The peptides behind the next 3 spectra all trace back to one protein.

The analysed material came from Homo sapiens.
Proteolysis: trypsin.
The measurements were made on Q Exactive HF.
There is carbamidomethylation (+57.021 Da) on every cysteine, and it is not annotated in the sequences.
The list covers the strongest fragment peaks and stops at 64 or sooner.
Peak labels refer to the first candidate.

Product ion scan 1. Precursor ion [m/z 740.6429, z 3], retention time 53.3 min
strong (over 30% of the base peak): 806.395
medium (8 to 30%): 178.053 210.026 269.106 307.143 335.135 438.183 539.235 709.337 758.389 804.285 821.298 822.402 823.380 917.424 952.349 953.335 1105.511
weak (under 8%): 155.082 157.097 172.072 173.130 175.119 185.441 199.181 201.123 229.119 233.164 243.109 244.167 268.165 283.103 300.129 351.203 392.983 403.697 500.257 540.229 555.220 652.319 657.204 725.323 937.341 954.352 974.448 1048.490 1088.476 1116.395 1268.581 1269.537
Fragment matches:
307.143,y(2)
438.183,y(3)
539.235,y(4)
652.319,y(5)
709.337,y(6)
806.395,y(7)
403.697,y(7) 2+
1048.490,y(9)
1105.511,y(10)
1268.581,y(11)
269.106,b(2)
821.298,b(7)
952.349,b(8)
917.424,y(8)-NH3
1088.476,y(10)-NH3
657.204,b(6)-NH3
804.285,b(7)-NH3
155.082,internal-PG
172.072,internal-NG
243.109,internal-NQ
268.165,internal-PGL
300.129,internal-GNQ
335.135,internal-YGN
Proposed peptide: MHSM(ox)NGFMYGNQPGLTMCK [high, 95%]

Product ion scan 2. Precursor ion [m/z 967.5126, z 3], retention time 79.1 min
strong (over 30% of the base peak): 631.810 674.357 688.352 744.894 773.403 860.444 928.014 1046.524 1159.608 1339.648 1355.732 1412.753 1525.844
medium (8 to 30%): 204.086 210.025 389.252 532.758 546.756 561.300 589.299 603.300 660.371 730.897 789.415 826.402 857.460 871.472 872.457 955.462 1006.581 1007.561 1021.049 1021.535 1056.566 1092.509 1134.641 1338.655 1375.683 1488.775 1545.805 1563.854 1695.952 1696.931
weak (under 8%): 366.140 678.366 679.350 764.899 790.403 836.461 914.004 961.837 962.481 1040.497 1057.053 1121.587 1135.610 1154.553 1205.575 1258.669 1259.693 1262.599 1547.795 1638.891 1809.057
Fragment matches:
389.252,y(3)
561.300,y(5)
660.371,y(6)
789.415,y(7)
860.444,y(8)
1046.524,y(9)
1159.608,y(10)
1258.669,y(11)
1355.732,y(12)
678.366,y(12) 2+
1412.753,y(13)
1525.844,y(14)
1638.891,y(15)
1695.952,y(16)
1809.057,y(17)
826.402,b(7)
955.462,b(8)
1092.509,b(9)
546.756,b(9) 2+
1205.575,b(10)
603.300,b(10) 2+
1262.599,b(11)
631.810,b(11) 2+
1375.683,b(12)
688.352,b(12) 2+
1488.775,b(13)
744.894,b(13) 2+
1545.805,b(14)
773.403,b(14) 2+
871.472,b(16) 2+
928.014,b(17) 2+
1021.049,b(18) 2+
1056.566,b(19) 2+
679.350,b(6)-H2O
764.899,b(14)-NH3 2+
961.837,parent-NH3 3+
Proposed peptide: KERGPEEEHLGILGPVIWAEVGDTIR [very high, 99%]

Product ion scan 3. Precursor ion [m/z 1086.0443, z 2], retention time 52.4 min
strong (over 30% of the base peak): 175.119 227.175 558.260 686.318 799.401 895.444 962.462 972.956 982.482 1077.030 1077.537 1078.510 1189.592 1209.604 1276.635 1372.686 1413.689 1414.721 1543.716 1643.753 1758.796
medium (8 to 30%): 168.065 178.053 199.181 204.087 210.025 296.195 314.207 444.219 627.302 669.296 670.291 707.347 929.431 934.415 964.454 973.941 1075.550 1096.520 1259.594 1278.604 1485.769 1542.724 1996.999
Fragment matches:
175.119,y(1)
444.219,y(4)
558.260,y(5)
686.318,y(6)
799.401,y(7)
962.462,y(8)
1075.550,y(9)
1189.592,y(10)
1276.635,y(11)
1413.689,y(12)
707.347,y(12) 2+
1542.724,y(13)
1643.753,y(14)
1758.796,y(15)
929.431,y(16) 2+
972.956,y(17) 2+
227.175,b(2)
314.207,b(3)
895.444,b(8)
982.482,b(9)
1096.520,b(10)
1209.604,b(11)
1372.686,b(12)
1485.769,b(13)
669.296,y(6)-NH3
1259.594,y(11)-NH3
964.454,y(17)-NH3 2+
296.195,b(3)-H2O
1078.510,b(10)-H2O
199.181,a(2)
1077.030,parent-H2O 2+
1077.537,parent-NH3 2+
1543.716,y(13) M+1
Proposed peptide: LISVDTEHSNIYLQNGPDR [very high, 99%]

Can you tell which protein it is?
Ceruloplasmin (CP, P00450).

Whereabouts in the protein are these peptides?
LISVDTEHSNIYLQNGPDR (44-62), KERGPEEEHLGILGPVIWAEVGDTIR (437-462), MHSMNGFMYGNQPGLTMCK (620-638).

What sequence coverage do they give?
64 of 1065 residues; coverage 6%.